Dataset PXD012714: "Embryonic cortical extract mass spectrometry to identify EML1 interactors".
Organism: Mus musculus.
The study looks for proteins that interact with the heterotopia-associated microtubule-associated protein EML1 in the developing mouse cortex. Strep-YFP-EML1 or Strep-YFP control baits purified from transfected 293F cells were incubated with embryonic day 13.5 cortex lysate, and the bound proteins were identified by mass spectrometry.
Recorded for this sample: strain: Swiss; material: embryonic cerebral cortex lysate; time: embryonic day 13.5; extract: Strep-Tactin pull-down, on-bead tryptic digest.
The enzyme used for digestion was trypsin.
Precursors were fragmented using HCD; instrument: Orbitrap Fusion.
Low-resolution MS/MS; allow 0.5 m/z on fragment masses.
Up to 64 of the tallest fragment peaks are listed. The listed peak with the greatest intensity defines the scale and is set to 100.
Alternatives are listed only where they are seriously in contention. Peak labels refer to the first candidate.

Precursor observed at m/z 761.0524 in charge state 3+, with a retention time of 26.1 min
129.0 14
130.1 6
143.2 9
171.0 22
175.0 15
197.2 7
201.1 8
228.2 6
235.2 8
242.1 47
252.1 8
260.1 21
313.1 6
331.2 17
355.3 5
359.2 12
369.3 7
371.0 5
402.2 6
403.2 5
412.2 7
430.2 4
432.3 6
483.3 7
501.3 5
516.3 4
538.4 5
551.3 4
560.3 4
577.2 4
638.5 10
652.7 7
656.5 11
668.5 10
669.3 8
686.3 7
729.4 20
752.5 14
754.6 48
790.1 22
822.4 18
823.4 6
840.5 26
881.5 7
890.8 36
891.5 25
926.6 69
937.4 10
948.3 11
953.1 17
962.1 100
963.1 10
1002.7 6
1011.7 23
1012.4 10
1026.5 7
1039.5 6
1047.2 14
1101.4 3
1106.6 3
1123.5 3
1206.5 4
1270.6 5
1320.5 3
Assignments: b2-H2O (171.0), y1 (175.0), b3-H2O (242.1), b3 (260.1), y2-H2O (313.1), y2 (331.2), b4 (359.2), b5 (430.2), b6-H2O (483.3), b6 (501.3), y14^2 (754.6), y15^2 (790.1), y7 (822.4), y7 M+1 (823.4), y16^2 (840.5), y17^2 (890.8), y18^2 (926.6), y8 (937.4), y19-H2O^2 (953.1), y19^2 (962.1), y20^2 (1011.7), y21^2 (1047.2), y10-NH3 (1106.6), y10 (1123.5)
Peptide candidates: {"STAVAATTAPTSVADDAPPPERR": "99%"}
Modifications: none | Molecular formula: C95H157N29O36 | Error: +0.3 ppm | Protein match: CXXC-type zinc finger protein 5 (Cxxc5, Q91WA4)